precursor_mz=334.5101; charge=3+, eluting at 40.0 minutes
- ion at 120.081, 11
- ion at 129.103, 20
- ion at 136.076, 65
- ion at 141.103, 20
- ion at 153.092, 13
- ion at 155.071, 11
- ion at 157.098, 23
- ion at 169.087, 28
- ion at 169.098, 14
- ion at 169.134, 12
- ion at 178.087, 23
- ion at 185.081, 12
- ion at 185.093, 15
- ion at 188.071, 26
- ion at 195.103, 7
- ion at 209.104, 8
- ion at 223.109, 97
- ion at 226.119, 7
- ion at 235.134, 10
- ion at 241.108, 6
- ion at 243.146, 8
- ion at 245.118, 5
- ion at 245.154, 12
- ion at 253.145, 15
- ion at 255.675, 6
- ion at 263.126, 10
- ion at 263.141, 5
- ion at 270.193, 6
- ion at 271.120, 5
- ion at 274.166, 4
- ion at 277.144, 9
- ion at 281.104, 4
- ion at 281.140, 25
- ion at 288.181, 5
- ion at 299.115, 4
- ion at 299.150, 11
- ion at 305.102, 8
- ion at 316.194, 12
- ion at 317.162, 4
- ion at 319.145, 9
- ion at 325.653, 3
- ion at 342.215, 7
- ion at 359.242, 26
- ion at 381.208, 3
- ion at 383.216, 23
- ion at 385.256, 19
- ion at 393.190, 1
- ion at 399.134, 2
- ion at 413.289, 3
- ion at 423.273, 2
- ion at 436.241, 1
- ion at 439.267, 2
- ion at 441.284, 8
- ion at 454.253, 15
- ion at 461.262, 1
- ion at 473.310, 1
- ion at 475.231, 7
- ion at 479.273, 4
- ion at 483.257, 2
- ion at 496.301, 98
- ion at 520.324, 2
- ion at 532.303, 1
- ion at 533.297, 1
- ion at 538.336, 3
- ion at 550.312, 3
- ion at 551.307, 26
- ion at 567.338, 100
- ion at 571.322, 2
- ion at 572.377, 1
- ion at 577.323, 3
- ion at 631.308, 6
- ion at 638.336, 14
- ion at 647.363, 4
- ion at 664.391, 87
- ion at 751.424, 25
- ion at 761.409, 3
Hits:
* SYSPAHARL, high
PTMs: none
Formula: C44H68N14O13
Theoretical neutral mass: 1000.5090 Da
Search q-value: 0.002
Protein: Endothelial transcription factor GATA-2 (GATA2, P23769)
Residues: 71-79
Measured neutral mass: 1000.508 Da
Order not fixed by the main ion series: S1-Y2, A7-L9
Peak identities:
immonium Y 136.08
internal-PA-CO 141.10
internal-SP-CO 157.10
internal-PA 169.10
internal-SP 185.09
internal-AH 209.10
a(2) 223.11
y(2)-H2O 270.19
y(3)-NH3 342.22
y(3) 359.24
internal-SPAH 393.19
internal-AHAR 436.24
y(4)-NH3 479.27
y(4) 496.30
internal-PAHAR 533.30
y(5)-NH3 550.31
y(5) 567.34
y(6)-NH3 647.36
y(6) 664.39
y(7) 751.42

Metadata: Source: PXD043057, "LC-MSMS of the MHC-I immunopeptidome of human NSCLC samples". The material is from Homo sapiens. Experimental condition: material: lung tumor tissue; clinical group: non-small cell lung carcinoma; extract: MHC class I immunoprecipitation (W6/32), eluted peptides. Digestion: none; peptides measured without protease treatment. What were the spectra measured on? orbitrap.